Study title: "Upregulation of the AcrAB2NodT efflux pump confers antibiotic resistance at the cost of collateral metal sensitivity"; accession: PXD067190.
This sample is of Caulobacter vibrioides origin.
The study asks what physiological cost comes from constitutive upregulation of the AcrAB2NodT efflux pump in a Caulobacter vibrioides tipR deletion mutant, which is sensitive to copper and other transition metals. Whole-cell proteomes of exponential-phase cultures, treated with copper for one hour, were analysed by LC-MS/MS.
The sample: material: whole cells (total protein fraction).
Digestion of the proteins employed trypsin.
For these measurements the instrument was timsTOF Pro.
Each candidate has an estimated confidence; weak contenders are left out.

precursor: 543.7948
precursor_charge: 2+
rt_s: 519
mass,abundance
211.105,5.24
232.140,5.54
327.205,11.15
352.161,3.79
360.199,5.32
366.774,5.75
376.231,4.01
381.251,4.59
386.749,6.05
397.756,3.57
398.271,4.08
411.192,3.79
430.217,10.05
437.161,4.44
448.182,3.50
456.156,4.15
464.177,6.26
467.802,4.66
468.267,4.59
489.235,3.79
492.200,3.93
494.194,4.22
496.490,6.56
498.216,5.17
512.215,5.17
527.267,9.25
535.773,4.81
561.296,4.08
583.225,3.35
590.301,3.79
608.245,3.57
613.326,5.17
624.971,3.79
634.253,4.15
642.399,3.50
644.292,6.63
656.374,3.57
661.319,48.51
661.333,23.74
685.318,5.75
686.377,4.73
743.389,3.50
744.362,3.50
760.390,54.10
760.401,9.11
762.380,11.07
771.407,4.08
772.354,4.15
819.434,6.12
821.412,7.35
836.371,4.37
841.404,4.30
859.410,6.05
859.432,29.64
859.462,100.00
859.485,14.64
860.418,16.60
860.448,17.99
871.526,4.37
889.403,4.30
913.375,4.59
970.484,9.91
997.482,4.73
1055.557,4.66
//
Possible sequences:
#1 VQVVTAEQGR - 99%
Mods: none
Molecular formula: C45H79N15O16
Precursor error: -7.2 ppm
Bonds covered: 6 of 9
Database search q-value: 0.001
From protein: TonB-dependent receptor (CC_1099, Q9A995)
Position in protein: 85-94
Precursor neutral mass: 1085.575 Da
Fragment ions: b2-NH3 211.105, y2 232.140, b3 327.205, y3 360.199, y4 489.235, y6-NH3 644.292, y6 661.333, y7 760.390, y8 859.462, y9-NH3 970.484